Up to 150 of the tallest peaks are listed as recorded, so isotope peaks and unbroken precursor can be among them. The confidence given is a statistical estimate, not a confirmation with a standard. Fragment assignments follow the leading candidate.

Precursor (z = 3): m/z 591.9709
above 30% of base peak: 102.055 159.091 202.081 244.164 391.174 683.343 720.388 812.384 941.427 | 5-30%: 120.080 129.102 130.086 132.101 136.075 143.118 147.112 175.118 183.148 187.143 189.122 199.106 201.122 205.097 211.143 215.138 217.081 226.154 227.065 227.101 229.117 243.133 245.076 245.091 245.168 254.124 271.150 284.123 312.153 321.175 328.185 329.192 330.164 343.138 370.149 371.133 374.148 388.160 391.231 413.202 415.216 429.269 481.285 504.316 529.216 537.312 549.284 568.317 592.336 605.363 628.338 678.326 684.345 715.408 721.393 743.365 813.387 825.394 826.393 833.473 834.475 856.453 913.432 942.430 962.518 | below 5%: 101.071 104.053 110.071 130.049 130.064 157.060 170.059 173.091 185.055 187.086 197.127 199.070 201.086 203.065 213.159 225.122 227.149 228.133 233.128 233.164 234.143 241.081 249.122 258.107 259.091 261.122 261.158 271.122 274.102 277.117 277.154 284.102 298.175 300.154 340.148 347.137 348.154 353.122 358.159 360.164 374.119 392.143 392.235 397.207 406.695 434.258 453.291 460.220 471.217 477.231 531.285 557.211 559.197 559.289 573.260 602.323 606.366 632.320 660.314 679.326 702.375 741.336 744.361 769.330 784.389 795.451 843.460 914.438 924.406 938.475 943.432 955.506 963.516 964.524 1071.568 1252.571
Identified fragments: y1+ = 147.112, y2+ = 244.164, y3+ = 391.231, y4+ = 504.316, y5+ = 605.363, y6+ = 720.388, y7+ = 833.473, y8+ = 962.518, b2+ = 271.150, b4+ = 481.285, b5+ = 568.317, b6+ = 683.343, b7+ = 812.384, b7++ = 406.695, b8+ = 941.427, b8++ = 471.217, y1-H2O+ = 129.102, y1-NH3+ = 130.086, y2-H2O+ = 226.154, y6-H2O+ = 702.375, b2-NH3+ = 254.124, b8-NH3+ = 924.406, b11-H2O+ = 1252.571, a4+ = 453.291, a7+ = 784.389, a8+ = 913.432, internal-PLS = 298.175, internal-LDT-H2O = 312.153, internal-LDT = 330.164, internal-ELD-H2O = 340.148, internal-ELD = 358.159, internal-DEE = 374.119, internal-PLSD = 413.202, internal-DTLF = 477.231, E immonium = 102.055, F immonium = 120.080, y2+ isotope = 245.168, y3+ isotope = 392.235, y5+ isotope = 606.366, b6+ isotope = 684.345, y6+ isotope = 721.393, b7+ isotope = 813.387, y7+ isotope = 834.475, a8+ isotope = 914.438, b8+ isotope = 942.430, b8+ 2nd isotope = 943.432, y8+ isotope = 963.516, y8+ 2nd isotope = 964.524
Leading candidate: NRPLSDEELDTLFPK (confidence 0.99)
PTMs: none
Calculated mass: 1772.8945 Da
Matched intensity: 43%
Cleavages seen: 12 of 14
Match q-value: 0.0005
Precursor neutral mass: 1772.891 Da

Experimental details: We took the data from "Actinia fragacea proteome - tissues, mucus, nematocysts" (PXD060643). Organism(s): Actinia fragacea. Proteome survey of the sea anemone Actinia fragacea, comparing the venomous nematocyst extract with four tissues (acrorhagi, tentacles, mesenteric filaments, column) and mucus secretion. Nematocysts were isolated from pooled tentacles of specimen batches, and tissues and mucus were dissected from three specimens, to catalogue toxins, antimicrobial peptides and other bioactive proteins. Sample details: extract: SDT buffer protein extract, trypsin digest. Digested with trypsin. MS/MS on Q Exactive HF, fragmentation by HCD.